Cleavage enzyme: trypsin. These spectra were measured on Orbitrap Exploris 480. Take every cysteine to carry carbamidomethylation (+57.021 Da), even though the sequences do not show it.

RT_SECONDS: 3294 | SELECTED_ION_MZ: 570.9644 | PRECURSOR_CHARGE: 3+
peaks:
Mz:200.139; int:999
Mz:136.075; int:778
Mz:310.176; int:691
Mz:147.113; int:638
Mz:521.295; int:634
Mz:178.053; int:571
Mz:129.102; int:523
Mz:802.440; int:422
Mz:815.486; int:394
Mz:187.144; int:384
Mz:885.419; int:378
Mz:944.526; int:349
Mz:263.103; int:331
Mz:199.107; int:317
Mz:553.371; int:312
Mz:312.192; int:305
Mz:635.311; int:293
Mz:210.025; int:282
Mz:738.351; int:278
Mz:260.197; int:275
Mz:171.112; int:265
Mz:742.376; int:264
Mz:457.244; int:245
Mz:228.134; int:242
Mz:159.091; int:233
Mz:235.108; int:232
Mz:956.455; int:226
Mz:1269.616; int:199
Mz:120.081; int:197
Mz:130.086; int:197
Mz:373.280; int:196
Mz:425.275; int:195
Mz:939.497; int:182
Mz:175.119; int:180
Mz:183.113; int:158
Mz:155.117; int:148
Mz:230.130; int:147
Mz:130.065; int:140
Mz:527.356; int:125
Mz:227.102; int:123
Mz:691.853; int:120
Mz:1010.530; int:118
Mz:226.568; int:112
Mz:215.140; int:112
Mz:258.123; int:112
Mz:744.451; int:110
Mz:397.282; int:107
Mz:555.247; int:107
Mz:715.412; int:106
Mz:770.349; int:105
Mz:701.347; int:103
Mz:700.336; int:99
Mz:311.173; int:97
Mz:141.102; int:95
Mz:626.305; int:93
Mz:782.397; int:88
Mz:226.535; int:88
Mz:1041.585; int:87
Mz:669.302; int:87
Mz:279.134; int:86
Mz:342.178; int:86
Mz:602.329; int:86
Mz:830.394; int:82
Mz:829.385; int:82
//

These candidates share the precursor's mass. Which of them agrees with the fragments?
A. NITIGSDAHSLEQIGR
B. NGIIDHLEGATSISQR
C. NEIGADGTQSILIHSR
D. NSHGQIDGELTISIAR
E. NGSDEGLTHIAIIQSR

A fits best. b and y ion matches: 12 for A, 1 for B, 1 for C, 1 for D and 1 for E.

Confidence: 99%
Assigned peaks: 175.119 (y1) | 200.139 (a2) | 228.134 (b2) | 311.173 (b3-18) | 602.329 (y5) | 626.305 (y12-18^2+) | 635.311 (y12^2+) | 691.853 (y13^2+) | 701.347 (b7) | 715.412 (y6) | 742.376 (y14^2+) | 802.440 (y7) | 939.497 (y8) | 1010.530 (y9) | 1269.616 (y12)